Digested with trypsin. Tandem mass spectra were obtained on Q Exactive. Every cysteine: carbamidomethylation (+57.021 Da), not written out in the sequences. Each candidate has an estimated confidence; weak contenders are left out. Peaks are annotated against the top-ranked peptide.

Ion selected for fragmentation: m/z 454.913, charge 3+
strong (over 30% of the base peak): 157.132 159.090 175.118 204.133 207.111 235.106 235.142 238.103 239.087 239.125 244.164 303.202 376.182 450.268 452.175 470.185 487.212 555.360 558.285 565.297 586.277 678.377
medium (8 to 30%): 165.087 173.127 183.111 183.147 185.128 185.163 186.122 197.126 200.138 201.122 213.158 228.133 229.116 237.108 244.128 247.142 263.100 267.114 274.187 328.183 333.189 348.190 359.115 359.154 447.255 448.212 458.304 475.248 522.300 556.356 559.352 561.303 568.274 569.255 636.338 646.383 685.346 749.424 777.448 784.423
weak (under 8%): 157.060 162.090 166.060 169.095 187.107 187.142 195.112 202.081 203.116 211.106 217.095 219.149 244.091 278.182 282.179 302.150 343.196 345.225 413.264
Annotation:
204.133: y2
303.202: y3
450.268: y4
565.297: y5
678.377: y6
777.448: y7
244.128: b2
359.154: b3
487.212: b4
586.277: b5
685.346: b6
186.122: y2-H2O
187.107: y2-NH3
470.185: b4-NH3
235.106: b4-H2O 2+
568.274: b5-H2O
569.255: b5-NH3
558.285: a5
328.183: VLD internal
359.115: DDQ internal
376.182: LDF internal
475.248: VLDF internal
Best hit: KDDQVVLDFVGK
Match confidence: very high
Could also be: none found
Modifications: none
Formula: C61H99N15O20
Theoretical neutral mass: 1361.7191 Da
Matched intensity: 42%
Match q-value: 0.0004